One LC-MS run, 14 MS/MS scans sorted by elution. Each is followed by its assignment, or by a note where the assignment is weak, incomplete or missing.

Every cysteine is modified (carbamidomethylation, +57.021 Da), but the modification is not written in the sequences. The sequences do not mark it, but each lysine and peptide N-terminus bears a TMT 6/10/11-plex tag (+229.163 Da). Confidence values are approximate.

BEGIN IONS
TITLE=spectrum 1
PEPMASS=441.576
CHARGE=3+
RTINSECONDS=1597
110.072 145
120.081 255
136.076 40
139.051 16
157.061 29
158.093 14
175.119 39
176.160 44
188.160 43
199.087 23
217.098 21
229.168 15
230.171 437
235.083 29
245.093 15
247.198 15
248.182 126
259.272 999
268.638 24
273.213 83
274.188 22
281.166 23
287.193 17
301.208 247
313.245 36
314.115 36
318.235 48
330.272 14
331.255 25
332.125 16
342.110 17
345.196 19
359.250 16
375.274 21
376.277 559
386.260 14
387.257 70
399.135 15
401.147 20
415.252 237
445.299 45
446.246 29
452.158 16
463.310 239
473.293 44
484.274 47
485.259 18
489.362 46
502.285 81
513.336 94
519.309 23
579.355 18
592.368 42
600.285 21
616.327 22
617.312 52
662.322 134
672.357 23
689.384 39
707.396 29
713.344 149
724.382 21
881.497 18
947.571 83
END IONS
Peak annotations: 110.072 = imm(H), 120.081 = imm(F), 230.171 = cleaved tag, 359.250 = y1-NH3, 376.277 = y1, 446.246 = b2, 513.336 = y2, 662.322 = b4
Best hit: SETDFHK isolated at M+1 (confidence 0.95)
Molecular formula: C53[13C]8H94N12[15N]2O18 | Taxon: Bacillus subtilis

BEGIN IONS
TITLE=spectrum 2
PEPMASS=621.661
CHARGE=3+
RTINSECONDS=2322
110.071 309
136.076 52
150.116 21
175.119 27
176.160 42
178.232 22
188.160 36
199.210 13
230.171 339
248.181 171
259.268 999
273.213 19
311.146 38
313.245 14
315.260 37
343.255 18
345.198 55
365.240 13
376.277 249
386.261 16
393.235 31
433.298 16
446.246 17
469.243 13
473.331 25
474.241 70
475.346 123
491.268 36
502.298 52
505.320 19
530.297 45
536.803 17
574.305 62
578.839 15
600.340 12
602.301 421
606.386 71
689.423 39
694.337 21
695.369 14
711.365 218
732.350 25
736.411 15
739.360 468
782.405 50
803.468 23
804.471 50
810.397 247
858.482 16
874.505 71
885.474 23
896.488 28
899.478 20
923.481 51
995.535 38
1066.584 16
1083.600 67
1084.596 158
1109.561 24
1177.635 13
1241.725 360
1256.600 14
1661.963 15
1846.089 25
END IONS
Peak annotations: 110.071 = imm(H), 230.171 = cleaved tag, 345.198 = b1, 376.277 = y1, 446.246 = a2, 474.241 = b2, 475.346 = y2, 574.305 = a3, 602.301 = b3, 606.386 = y3, 689.423 = y4-CH4SO, 711.365 = a4, 739.360 = b4, 782.405 = a5, 810.397 = b5, 923.481 = b6
Best hit: DEQHAIAN(deam)M(ox)MVK isolated at M+1 (confidence 0.55); alternatively DEQHAIANM(ox)MVK isolated at M+2 (confidence 0.35)
The extra dalton could be deamidation or an isotope peak.
Taxon: Bacillus subtilis

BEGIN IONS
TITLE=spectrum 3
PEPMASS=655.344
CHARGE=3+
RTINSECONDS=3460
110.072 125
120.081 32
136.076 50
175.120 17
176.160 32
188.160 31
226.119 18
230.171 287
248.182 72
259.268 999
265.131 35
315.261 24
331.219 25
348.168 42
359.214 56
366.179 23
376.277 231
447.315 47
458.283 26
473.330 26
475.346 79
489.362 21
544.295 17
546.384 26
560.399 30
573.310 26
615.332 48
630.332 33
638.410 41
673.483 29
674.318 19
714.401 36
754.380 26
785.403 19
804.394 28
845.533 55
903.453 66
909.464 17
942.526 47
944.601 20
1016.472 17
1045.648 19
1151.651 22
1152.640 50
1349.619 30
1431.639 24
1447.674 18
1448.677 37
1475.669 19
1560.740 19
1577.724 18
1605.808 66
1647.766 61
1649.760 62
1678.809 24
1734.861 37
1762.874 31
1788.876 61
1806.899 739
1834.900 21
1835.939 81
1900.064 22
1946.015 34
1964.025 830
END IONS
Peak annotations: -
Best hit: unidentified

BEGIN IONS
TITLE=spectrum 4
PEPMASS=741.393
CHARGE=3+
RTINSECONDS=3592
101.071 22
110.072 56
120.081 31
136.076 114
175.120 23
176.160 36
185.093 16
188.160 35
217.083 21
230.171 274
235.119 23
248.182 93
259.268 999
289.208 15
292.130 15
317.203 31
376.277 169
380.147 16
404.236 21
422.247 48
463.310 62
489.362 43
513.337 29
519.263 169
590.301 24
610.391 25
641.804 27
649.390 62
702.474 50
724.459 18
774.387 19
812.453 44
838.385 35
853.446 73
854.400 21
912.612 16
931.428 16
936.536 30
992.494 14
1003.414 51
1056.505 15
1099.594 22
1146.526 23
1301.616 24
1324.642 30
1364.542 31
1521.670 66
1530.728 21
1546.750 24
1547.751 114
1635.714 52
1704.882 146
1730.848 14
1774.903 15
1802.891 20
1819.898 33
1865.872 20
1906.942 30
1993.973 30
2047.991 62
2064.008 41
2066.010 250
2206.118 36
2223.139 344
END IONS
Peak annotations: 136.076 = imm(Y), 230.171 = cleaved tag, 289.208 = a1, 317.203 = b1, 376.277 = y1, 404.236 = b2, 489.362 = y2, 702.474 = y4, 936.536 = y6, 992.494 = b8-NH3, 1099.594 = y7, 1704.882 = y13
Best hit: SSNAVGYTNYPDNVIK plus a sodium ion in place of a proton (+21.982 Da), site not determined (confidence 0.90)
Taxon: Bacillus subtilis

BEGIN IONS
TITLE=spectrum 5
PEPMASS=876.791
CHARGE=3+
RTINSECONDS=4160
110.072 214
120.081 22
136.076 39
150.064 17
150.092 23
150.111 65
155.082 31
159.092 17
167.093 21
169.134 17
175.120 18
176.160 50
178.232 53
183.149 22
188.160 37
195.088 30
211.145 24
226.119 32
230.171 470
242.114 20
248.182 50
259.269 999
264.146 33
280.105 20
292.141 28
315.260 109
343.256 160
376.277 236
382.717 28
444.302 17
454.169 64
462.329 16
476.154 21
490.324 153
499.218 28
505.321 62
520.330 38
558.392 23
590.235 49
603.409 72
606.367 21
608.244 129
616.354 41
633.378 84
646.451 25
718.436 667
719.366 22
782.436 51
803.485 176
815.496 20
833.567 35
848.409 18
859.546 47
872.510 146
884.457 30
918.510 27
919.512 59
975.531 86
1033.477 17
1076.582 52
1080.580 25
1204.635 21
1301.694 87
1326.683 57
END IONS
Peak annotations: 110.072 = imm(H), 120.081 = imm(F), 155.082 = PG internal, 167.093 = GH-CO internal, 195.088 = GH internal, 226.119 = PGA internal, 230.171 = cleaved tag, 292.141 = PGH internal, 315.260 = a1, 343.256 = b1, 376.277 = y1, 462.329 = a2, 490.324 = b2, 499.218 = PGATGN(deam) internal, 505.321 = y2, 603.409 = b3, 616.354 = y3-NH3, 633.378 = y3, 718.436 = b4, 803.485 = y5, 815.496 = b5, 872.510 = b6, 918.510 = y6, 919.512 = y6 isotope, 975.531 = y7, 1076.582 = y8, 1204.635 = y10, 1301.694 = y11
Best hit: IFIDPGHGGSDPGATGN(deam)GLQEK isolated at M+2 (confidence 0.90)
Molecular formula: C109[13C]8H182N28[15N]2O38 | Taxon: Bacillus subtilis

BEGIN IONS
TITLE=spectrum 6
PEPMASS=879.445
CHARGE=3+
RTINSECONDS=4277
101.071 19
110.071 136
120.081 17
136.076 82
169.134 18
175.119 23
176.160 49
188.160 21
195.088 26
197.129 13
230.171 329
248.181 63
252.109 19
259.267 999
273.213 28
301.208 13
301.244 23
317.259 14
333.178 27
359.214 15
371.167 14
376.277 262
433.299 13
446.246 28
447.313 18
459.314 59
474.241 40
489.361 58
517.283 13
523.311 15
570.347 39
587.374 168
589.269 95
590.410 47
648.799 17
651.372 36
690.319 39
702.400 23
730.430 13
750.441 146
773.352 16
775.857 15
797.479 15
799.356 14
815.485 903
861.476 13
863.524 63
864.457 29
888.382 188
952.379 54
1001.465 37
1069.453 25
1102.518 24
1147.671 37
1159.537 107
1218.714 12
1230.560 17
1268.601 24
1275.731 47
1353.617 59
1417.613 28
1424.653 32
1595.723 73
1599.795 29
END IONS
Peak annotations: 110.071 = imm(H), 230.171 = cleaved tag, 252.109 = GHG internal, 359.214 = b1, 376.277 = y1, 446.246 = a2, 474.241 = b2, 489.361 = y2, 589.269 = b3, 590.410 = y3, 690.319 = b4, 750.441 = y4, 773.352 = b5-CH4SO, 863.524 = y5, 888.382 = b6-CH4SO, 952.379 = b6, 1001.465 = b7-CH4SO, 1102.518 = b8-CH4SO, 1147.671 = y8, 1159.537 = b9-CH4SO, 1218.714 = y9, 1275.731 = y10, 1353.617 = b11-CH4SO, 1417.613 = b11, 1424.653 = b12-CH4SO, 1595.723 = b14-CH4SO
Best hit: EDDTM(ox)DITGHGAGNLICTLK isolated at M+1 (confidence 0.99)
Molecular formula: C104[13C]8H185N27[15N]2O39S2 | Taxon: Bacillus subtilis

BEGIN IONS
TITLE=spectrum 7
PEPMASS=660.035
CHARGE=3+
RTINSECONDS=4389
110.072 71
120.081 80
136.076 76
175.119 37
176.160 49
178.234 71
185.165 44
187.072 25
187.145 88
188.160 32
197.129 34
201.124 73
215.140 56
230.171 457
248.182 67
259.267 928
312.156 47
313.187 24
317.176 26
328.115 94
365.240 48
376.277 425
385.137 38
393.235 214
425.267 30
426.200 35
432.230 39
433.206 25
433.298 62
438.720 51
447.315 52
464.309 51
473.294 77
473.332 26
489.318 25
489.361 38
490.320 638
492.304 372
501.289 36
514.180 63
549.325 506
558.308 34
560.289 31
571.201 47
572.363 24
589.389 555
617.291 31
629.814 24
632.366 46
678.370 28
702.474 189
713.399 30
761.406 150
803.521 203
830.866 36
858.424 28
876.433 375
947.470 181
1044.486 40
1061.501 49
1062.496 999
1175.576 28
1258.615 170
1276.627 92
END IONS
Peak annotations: 136.076 = imm(Y), 187.072 = DA internal, 187.145 = IT-CO internal, 197.129 = IT-H2O internal, 215.140 = IT internal, 230.171 = cleaved tag, 328.115 = PN(deam)D internal, 365.240 = a1, 376.277 = y1, 385.137 = GPN(deam)D internal, 393.235 = b1, 464.309 = a2, 473.294 = y2-NH3, 490.320 = y2, 492.304 = b2, 514.180 = PN(deam)DAD internal, 549.325 = b3, 572.363 = y3-NH3, 589.389 = y3, 702.474 = y4, 761.406 = b5, 803.521 = y5, 858.424 = b6-H2O, 876.433 = b6, 947.470 = b7, 1044.486 = b8-H2O, 1062.496 = b8, 1175.576 = b9, 1258.615 = b10-H2O, 1276.627 = b10
Best hit: YVGPN(deam)DADITLVNK (confidence 0.98)
Molecular formula: C83[13C]8H146N18[15N]2O28 | Taxon: Bacillus subtilis

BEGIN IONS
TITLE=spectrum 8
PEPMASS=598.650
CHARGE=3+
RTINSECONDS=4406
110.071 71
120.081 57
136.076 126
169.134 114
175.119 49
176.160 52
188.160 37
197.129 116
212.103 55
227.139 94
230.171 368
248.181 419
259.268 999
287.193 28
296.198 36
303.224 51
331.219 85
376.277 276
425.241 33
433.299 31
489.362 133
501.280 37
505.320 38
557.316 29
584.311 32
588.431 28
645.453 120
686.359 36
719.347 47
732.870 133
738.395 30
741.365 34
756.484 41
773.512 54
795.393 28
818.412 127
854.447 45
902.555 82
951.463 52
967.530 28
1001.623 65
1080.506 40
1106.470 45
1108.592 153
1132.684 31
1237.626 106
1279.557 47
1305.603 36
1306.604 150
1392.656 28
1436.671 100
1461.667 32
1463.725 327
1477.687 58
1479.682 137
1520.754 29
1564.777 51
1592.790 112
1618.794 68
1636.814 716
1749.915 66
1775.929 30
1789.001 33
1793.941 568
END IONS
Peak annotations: -
Best hit: unidentified

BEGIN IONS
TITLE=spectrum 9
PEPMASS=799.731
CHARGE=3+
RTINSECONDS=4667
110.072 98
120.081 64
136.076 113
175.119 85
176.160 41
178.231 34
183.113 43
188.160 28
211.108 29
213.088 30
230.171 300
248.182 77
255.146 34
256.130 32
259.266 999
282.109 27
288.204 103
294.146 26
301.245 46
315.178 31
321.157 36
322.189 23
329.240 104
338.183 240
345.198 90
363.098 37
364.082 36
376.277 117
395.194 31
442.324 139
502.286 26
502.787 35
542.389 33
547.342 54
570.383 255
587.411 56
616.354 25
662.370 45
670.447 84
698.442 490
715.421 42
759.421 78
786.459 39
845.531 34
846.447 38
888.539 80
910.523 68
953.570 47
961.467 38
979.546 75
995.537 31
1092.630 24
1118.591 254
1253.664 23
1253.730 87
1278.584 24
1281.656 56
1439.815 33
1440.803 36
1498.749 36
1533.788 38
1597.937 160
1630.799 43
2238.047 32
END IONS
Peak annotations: 120.081 = imm(F), 136.076 = imm(Y), 175.119 = y1, 230.171 = cleaved tag, 321.157 = y2-NH3, 338.183 = y2, 502.286 = b4 2+, 502.787 = b4 2+ isotope, 888.539 = b3, 1118.591 = b5, 1253.664 = a6, 1281.656 = b6
Best hit: KWDDDYFSNAEIDYR isolated at M+2 (confidence 0.65); alternatively KWDDDYFSN(deam)AEIDYR isolated at M+1 (confidence 0.15); alternatively other (confidence 0.20)
The extra dalton could be deamidation or an isotope peak.

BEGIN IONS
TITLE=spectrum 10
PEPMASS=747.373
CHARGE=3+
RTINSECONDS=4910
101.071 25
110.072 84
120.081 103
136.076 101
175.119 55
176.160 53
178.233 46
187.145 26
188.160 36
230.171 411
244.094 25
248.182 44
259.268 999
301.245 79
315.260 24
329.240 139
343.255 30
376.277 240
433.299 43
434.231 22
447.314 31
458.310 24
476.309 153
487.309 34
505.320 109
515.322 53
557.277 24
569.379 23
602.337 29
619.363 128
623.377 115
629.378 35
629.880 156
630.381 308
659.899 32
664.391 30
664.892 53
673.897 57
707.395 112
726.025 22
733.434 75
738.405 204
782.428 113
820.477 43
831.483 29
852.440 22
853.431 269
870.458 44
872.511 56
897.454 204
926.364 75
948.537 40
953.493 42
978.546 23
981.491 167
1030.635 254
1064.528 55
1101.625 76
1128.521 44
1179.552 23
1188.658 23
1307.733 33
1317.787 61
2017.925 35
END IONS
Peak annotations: 101.071 = imm(Q), 120.081 = imm(F), 136.076 = imm(Y), 230.171 = cleaved tag, 301.245 = a1, 329.240 = b1, 376.277 = y1, 476.309 = b2, 487.309 = y2-H2O, 505.320 = y2, 602.337 = y3-NH3, 619.363 = y3, 623.377 = b3, 738.405 = b4, 782.428 = y4, 853.431 = b5, 897.454 = y5, 953.493 = a6, 981.491 = b6, 1064.528 = b7-CH4SO, 1128.521 = b7
Best hit: VFFDDQM(ox)TIDYNEK isolated at M+1 (confidence 0.99)
Molecular formula: C95[13C]8H153N19[15N]2O32S | Taxon: Bacillus subtilis

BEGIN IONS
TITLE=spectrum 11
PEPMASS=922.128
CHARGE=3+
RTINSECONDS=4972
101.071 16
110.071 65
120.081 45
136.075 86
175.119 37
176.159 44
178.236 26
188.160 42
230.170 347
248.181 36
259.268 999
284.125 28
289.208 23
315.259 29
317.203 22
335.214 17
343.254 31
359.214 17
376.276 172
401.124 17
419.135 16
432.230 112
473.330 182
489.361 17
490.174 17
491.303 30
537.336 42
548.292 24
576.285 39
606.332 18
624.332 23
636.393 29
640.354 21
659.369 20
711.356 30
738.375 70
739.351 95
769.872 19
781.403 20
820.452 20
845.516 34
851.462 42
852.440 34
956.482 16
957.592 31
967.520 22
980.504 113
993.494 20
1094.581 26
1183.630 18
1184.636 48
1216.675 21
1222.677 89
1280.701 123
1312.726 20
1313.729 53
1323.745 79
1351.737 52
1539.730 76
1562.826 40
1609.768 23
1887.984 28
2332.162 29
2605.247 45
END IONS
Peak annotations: 120.081 = imm(F), 136.075 = imm(Y), 230.170 = cleaved tag, 289.208 = a1, 317.203 = b1, 376.276 = y1, 432.230 = b2, 491.303 = y2, 548.292 = a4, 576.285 = b4, 606.332 = y3, 711.356 = a5, 739.351 = b5, 852.440 = b6, 956.482 = y14 2+, 1562.826 = y11, 2332.162 = y18
Best hit: SDGSYISFDEN(deam)ACVIIRDDK isolated at M+1 (confidence 0.45); alternatively SDGSYISFDENACVIIRDDK isolated at M+2 (confidence 0.45)
The extra dalton could be deamidation or an isotope peak.
Taxon: Bacillus subtilis

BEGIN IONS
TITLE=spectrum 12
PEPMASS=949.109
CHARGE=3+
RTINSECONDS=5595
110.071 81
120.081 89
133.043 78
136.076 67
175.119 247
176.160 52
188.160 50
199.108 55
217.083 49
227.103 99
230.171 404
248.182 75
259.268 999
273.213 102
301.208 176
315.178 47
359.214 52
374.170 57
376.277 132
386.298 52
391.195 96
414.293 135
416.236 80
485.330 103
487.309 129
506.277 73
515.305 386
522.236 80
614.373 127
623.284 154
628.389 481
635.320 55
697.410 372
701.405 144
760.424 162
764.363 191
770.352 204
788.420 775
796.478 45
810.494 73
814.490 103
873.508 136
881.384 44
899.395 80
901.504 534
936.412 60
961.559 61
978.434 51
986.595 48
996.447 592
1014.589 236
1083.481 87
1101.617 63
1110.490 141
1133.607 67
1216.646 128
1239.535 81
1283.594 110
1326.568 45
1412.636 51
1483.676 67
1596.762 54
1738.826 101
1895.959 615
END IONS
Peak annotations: 120.081 = imm(F), 133.043 = imm(C(cam)), 175.119 = y1, 199.108 = PE-CO internal, 217.083 = TN(deam) internal, 227.103 = PE internal, 230.171 = cleaved tag, 359.214 = b1, 374.170 = y3-NH3, 391.195 = y3, 416.236 = b2, 487.309 = a3, 515.305 = b3, 522.236 = y4, 623.284 = y5, 628.389 = b4, 760.424 = a5, 770.352 = y6, 788.420 = b5, 873.508 = a6, 881.384 = y7-H2O, 899.395 = y7, 901.504 = b6, 978.434 = y8-H2O, 986.595 = a7, 996.447 = y8, 1014.589 = b7, 1101.617 = b8, 1110.490 = y9, 1216.646 = b9, 1239.535 = y10, 1326.568 = y11
Best hit: EGVLCLLSDSTN(deam)SENPEFTMSER (confidence 0.55); alternatively EGVLCLLSDSTNSENPEFTMSER isolated at M+1 (confidence 0.35)
The extra dalton could be deamidation or an isotope peak.
Taxon: Bacillus subtilis

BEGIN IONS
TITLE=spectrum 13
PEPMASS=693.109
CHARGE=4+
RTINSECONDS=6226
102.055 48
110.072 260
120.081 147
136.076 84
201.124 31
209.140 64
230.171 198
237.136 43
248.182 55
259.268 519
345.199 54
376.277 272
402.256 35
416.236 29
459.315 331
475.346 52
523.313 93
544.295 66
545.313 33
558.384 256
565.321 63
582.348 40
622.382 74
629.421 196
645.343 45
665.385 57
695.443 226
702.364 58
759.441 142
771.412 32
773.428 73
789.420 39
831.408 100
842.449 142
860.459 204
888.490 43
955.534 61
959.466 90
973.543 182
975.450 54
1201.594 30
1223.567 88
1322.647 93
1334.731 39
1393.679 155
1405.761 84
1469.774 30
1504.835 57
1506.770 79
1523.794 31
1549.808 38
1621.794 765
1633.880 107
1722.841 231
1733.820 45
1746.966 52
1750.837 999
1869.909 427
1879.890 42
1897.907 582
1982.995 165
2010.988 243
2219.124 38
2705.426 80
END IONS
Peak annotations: 102.055 = imm(E), 110.072 = imm(H), 120.081 = imm(F), 209.140 = HV-CO internal, 230.171 = cleaved tag, 237.136 = HV internal, 345.199 = b1, 376.277 = y1, 416.236 = b2, 459.315 = y2-CH4SO, 523.313 = y2, 544.295 = b3, 558.384 = y3-CH4SO, 622.382 = y3, 645.343 = b4, 695.443 = y4-CH4SO, 702.364 = b5, 759.441 = y4, 831.408 = b6, 959.466 = b7, 1223.567 = b9, 1322.647 = b10, 1393.679 = b11, 1506.770 = b12, 1621.794 = b13, 1633.880 = y12-CH4SO, 1722.841 = a14, 1733.820 = b14-NH3, 1746.966 = y13-CH4SO, 1750.837 = b14, 1869.909 = a15, 1879.890 = b15-H2O, 1897.907 = b15, 1982.995 = a16, 2010.988 = b16
Best hit: DAQTGEQIEVALDEFIHVM(ox)K with a sodium ion in place of a proton (+21.982 Da) (unlocalised) (confidence 0.90)
Taxon: Bacillus subtilis

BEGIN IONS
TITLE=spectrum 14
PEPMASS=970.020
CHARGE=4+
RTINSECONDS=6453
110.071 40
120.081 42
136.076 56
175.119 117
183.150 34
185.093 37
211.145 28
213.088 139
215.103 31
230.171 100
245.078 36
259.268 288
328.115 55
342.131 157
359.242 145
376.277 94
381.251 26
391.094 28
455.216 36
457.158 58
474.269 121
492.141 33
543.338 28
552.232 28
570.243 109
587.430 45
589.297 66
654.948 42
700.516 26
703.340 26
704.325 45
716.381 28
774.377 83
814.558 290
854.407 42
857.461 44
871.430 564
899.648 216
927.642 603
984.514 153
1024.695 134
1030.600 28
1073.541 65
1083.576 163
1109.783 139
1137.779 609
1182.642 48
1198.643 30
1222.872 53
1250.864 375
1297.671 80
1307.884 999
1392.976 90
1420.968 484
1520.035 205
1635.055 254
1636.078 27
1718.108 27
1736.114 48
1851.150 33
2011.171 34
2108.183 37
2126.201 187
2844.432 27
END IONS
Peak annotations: 175.119 = y1, 183.150 = IP-CO internal, 185.093 = DP-CO internal, 211.145 = IP internal, 213.088 = DP internal, 215.103 = VD internal, 230.171 = cleaved tag, 245.078 = DE internal, 328.115 = DPD internal, 342.131 = PDE internal, 359.242 = y3, 381.251 = PIIG internal, 391.094 = N(deam)CD internal, 455.216 = PDEI internal, 457.158 = DPDE internal, 474.269 = y4, 492.141 = DTN(deam)C internal, 570.243 = PDEID internal, 587.430 = b1, 589.297 = y5, 700.516 = b2, 703.340 = y6, 774.377 = y7, 814.558 = b3, 854.407 = y8-NH3, 871.430 = y8, 899.648 = a4, 927.642 = b4, 984.514 = y9, 1024.695 = b5, 1083.576 = y10, 1109.783 = a6, 1137.779 = b6, 1182.642 = y11, 1222.872 = a7, 1250.864 = b7, 1297.671 = y12, 1307.884 = b8, 1392.976 = a9, 1420.968 = b9, 1520.035 = b10, 1635.055 = b11, 1718.108 = b12-H2O, 1736.114 = b12, 1851.150 = b13, 2011.171 = b14, 2108.183 = b15-H2O, 2126.201 = b15
Best hit: KLNIPIIGIVDTN(deam)CDPDEIDVVIPANDDAIR (confidence 0.90)
Molecular formula: C164[13C]8H284N40[15N]2O56S | Taxon: Bacillus subtilis

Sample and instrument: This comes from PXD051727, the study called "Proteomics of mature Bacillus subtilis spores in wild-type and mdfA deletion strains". Sample: Bacillus subtilis PY79. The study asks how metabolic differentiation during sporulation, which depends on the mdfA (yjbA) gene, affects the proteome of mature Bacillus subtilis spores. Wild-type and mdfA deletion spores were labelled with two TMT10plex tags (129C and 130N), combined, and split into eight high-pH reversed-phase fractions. Experimental condition: strain: PY79; material: mature spores; extract: high pH reversed-phase peptide fraction; fraction: 3. The digesting enzyme was trypsin. The mass spectrometer was Orbitrap Fusion.